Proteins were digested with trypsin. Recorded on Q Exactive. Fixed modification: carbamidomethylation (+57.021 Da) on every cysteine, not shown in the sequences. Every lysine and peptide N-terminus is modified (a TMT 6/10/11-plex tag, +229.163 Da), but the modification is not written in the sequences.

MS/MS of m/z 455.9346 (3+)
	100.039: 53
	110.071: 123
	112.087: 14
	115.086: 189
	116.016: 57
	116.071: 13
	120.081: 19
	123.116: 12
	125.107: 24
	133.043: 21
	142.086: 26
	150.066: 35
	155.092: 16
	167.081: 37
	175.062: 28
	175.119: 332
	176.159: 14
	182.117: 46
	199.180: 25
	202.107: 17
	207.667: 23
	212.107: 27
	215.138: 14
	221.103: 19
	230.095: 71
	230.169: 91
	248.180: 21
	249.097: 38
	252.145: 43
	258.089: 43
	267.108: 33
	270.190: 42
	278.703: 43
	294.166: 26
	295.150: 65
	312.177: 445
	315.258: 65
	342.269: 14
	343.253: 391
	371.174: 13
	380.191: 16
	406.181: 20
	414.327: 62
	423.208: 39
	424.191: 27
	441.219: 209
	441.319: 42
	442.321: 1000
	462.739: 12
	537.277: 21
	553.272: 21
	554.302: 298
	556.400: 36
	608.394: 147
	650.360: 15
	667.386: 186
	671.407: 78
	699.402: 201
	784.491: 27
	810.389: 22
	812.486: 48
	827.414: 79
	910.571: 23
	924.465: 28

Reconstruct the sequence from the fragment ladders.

The neutral mass calculated from the precursor m/z 455.9346 and charge 3+ is 1364.782 Da.

y series, reading in from the C-terminus, initial value water plus a proton (19.018):
y1 175.119: +156.101 = R
y2 312.177: +137.058 = H
y3 441.219: +129.042 = E
y4 554.302: +113.083 = L/I
y5 667.386: +113.084 = L/I
y6 827.414: +160.028 = C(+57.02)
y7 924.465: +97.051 = P
Taking the last y ion from MH+ leaves 441.32 = a gap consistent with L/I + V, after taking off the terminal +229.16

b series from the N-terminal end, starting value H+ (1.007):
b1 343.253: +342.246 = L/I with the terminal +229.16
b2 442.321: +99.068 = V
b4 699.402: +257.081 = a gap consistent with C(+57.02) + P
b5 812.486: +113.084 = L/I

The peptide that matches is LVPCLLEHR, with a calculated mass of 1364.780 Da. Note that the steps do not separate L from I.

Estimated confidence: almost certain
Assignments: [(110.071, "imm. H"), (112.087, "imm. R-NH3"), (133.043, "imm. C(cam)"), (175.119, "y1"), (212.107, "y3-H2O++"), (230.095, "int(PC-CO)"), (230.169, "intact tag"), (249.097, "int(EH-H2O)"), (258.089, "int(PC)"), (267.108, "int(EH)"), (294.166, "y2-H2O"), (295.150, "y2-NH3"), (312.177, "y2"), (315.258, "a1"), (343.253, "b1"), (371.174, "int(PCL)"), (380.191, "int(LEH)"), (414.327, "a2"), (423.208, "y3-H2O"), (424.191, "y3-NH3"), (441.219, "y3"), (442.321, "b2"), (462.739, "y7++"), (537.277, "y4-NH3"), (554.302, "y4"), (650.360, "y5-NH3"), (667.386, "y5"), (671.407, "a4"), (699.402, "b4"), (784.491, "a5"), (810.389, "y6-NH3"), (812.486, "b5"), (827.414, "y6"), (924.465, "y7")]